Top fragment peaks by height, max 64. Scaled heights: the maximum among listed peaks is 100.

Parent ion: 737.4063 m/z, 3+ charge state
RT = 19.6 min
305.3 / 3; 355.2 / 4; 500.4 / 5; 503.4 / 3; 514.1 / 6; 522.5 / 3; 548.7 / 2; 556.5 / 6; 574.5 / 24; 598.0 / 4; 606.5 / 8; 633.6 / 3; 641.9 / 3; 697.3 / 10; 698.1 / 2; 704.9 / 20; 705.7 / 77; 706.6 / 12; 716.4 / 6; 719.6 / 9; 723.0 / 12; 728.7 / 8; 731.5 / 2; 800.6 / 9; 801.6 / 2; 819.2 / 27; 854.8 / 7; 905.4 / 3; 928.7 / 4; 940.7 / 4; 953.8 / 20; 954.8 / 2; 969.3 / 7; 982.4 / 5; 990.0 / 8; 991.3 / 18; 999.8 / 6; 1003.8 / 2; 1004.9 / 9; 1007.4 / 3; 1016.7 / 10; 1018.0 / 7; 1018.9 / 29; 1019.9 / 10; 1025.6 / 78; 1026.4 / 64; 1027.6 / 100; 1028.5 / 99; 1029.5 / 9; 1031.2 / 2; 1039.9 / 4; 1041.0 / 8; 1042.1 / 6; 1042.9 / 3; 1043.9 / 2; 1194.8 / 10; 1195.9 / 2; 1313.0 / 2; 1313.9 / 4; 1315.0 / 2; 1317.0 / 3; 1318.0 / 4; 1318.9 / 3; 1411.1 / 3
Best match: [+304.2071]-PTAPEQAPAPARPYQGVR
Probability correct: 99%
Modifications: a TMTpro tag on the N-terminus; Monoisotopic mass: 2209.1928 Da; Precursor mass error: +1.9 ppm; Explained intensity: 29%; Backbone bonds with an ion: 11 of 17; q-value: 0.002; Source protein: POU domain class 2-associating factor 1 (POU2AF1, Q16633); Location: 6-23; Species: Homo sapiens; Order not shown by the fragments: P4-E5, P8-A9, P10-R12, P13-Q15
Peak assignments: y6 = 719.6; y9++ = 522.5; y11++ = 606.5; y12++ = 641.9; y13++ = 705.7; y15++ = 819.2; y16++ = 854.8; y17++ = 905.4; b2 = 503.4; b3 = 574.5; b5 = 800.6; b7 = 999.8; b15++ = 940.7; b16++ = 969.3; b17++ = 1018.9; y11-NH3 = 1194.8; b3-H2O = 556.5; b5 M+1 = 801.6; y11-NH3 M+1 = 1195.9

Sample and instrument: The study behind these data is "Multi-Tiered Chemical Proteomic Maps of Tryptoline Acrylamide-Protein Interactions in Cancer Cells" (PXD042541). The sample was taken from Homo sapiens. Proteins were cut into peptides with trypsin. Fragmentation technique: CID. Fragment tolerance: 0.5 m/z.